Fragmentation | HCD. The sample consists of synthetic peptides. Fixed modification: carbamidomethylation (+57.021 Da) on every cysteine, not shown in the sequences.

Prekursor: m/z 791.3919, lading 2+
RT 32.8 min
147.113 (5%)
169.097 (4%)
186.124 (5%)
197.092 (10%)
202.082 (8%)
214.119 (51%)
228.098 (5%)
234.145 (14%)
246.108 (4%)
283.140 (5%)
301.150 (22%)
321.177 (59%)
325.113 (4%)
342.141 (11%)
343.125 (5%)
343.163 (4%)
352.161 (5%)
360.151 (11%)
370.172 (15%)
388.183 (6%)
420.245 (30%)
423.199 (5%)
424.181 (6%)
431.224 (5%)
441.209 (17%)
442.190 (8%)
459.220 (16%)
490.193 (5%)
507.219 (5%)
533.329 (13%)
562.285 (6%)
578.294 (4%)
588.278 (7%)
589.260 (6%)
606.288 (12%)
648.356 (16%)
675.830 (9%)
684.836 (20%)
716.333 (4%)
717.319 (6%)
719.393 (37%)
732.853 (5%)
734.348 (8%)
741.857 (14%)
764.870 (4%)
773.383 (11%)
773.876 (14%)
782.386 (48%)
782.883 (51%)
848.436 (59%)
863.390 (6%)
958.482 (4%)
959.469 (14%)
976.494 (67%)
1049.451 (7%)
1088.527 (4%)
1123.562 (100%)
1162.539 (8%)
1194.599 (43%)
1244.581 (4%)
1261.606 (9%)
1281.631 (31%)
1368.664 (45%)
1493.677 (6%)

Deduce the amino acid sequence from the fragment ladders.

The 2+ precursor ion, m/z 791.3919, has neutral mass 1580.769 Da.

From a start of water plus a proton (19.018), the y ions read from the C-terminal end:
y1 147.113: +128.095 = K
y2 234.145: +87.032 = S
y3 321.177: +87.032 = S
y4 420.245: +99.068 = V
y5 533.329: +113.084 = L/I
y6 648.356: +115.027 = D
y7 719.393: +71.037 = A
y8 848.436: +129.043 = E
y9 976.494: +128.058 = Q
y10 1123.562: +147.068 = F
y11 1194.599: +71.037 = A
y12 1281.631: +87.032 = S
y13 1368.664: +87.033 = S
Mass difference, last y ion to MH+: 213.11 = possibly G + R, or N + V

b series from the N-terminal end, starting value H+ (1.007):
b2 214.119: +213.112 = possibly G + R, or N + V
b3 301.150: +87.031 = S
b4 388.183: +87.033 = S
b5 459.220: +71.037 = A
b6 606.288: +147.068 = F
b7 734.348: +128.060 = Q
b8 863.390: +129.042 = E
b? 1049.451: +186.061 = possibly W, or A + D, or E + G
b? 1162.539: +113.088 = L/I
b? 1261.606: +99.067 = V
(MH+ - H2O) less the final b ion: 302.16 = unidentified residues

From these steps alone: [213.112 Da]SSAFQEADLVSSK. Mass does not tell L from I, so L stands for either.

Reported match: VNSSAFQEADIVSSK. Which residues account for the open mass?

- VN: calculated 213.111, observed 213.112
The whole peptide comes to 1580.768 Da, against 1580.769 measured.

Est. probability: 99%
Ion assignments: 147.113 y_1, 186.124 a_2, 197.092 b_2-NH3, 202.082 int. NS, 214.119 b_2, 228.098 int. SSA-H2O, 234.145 y_2, 246.108 int. SSA, 283.140 b_3-H2O, 301.150 b_3, 321.177 y_3, 360.151 int. NSSA, 370.172 b_4-H2O, 388.183 b_4, 420.245 y_4, 431.224 a_5, 441.209 b_5-H2O, 442.190 b_5-NH3, 459.220 b_5, 533.329 y_5, 562.285 y_10++, 578.294 a_6, 588.278 b_6-H2O, 589.260 b_6-NH3, 606.288 b_6, 648.356 y_6, 675.830 y_13-H2O++, 684.836 y_13++, 716.333 b_7-H2O, 717.319 b_7-NH3, 719.393 y_7, 732.853 y_14-H2O++, 734.348 b_7, 741.857 y_14++, 782.386 parent-H2O++, 782.883 parent-NH3++, 848.436 y_8, 863.390 b_8, 958.482 y_9-H2O, 959.469 y_9-NH3, 976.494 y_9, 1049.451 b_10, 1123.562 y_10, 1162.539 b_11, 1194.599 y_11, 1244.581 b_12-NH3, 1261.606 b_12, 1281.631 y_12, 1368.664 y_13